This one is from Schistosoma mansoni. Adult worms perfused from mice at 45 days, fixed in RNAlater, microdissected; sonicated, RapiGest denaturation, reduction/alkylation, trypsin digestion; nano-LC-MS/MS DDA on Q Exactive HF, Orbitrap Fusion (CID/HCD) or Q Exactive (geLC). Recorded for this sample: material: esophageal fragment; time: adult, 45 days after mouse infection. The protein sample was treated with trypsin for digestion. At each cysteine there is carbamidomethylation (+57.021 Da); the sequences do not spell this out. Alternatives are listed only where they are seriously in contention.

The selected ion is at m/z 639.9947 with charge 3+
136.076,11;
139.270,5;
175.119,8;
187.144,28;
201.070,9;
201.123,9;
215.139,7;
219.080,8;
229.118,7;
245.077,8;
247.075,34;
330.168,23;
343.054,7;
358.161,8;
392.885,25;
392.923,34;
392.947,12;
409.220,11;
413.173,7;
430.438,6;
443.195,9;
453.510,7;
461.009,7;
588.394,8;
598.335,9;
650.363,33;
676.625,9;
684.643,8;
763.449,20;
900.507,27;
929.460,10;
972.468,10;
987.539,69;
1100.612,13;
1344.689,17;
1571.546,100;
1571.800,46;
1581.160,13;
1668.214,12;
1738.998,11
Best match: MDLTIDEISHLLQSFR
Assignment confidence: near certain, 99%
Mods: none
Chemical formula: C84H136N22O27S
Mass error: -2.3 ppm
Intensity explained: 38%
Bond coverage: 8 of 15
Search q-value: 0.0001
Fragment matches: 987.539: y8, 247.075: b2, 650.363: y5, 900.507: y7, 330.168: internal DLT, 763.449: y6, 1344.689: y11, 409.220: y3, 443.195: b4-18, 175.119: y1, 358.161: internal IDE, 219.080: a2